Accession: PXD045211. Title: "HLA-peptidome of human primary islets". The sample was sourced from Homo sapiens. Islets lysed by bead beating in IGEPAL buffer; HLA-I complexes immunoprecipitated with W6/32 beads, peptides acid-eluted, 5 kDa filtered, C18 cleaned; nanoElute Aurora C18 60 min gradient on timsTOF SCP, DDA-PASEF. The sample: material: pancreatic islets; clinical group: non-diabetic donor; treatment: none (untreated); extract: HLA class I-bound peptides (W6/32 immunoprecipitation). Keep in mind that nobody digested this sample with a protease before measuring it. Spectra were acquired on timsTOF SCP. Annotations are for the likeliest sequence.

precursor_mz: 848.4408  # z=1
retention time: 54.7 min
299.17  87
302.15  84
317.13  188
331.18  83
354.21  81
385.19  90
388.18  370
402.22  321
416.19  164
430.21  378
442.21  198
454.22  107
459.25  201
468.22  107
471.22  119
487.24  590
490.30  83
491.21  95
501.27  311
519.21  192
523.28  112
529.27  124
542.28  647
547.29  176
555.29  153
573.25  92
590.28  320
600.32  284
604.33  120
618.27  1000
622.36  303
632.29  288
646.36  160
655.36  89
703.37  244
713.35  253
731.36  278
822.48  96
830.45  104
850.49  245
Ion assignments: b7 = 618.27, b6 = 487.24, b5 = 430.21, a5 = 402.22, a7 = 590.28, b8 = 731.36, b8-H2O = 713.35, a8 = 703.37, a6 = 459.25, internal GAGM = 317.13, y6 = 547.29, y7 = 646.36, b3 = 302.15
Top hit: AMVGAGMLV
Confidence: 0.99
Not ruled out: nothing close
Modifications: none
Chemical formula: C36H65N9O10S2
Monoisotopic mass: 847.4296 Da
Precursor mass error: +4.6 ppm
Explained intensity: 47%
Cleavages seen: 6 of 8
Protein's organism: Homo sapiens
Neutral mass: 847.434 Da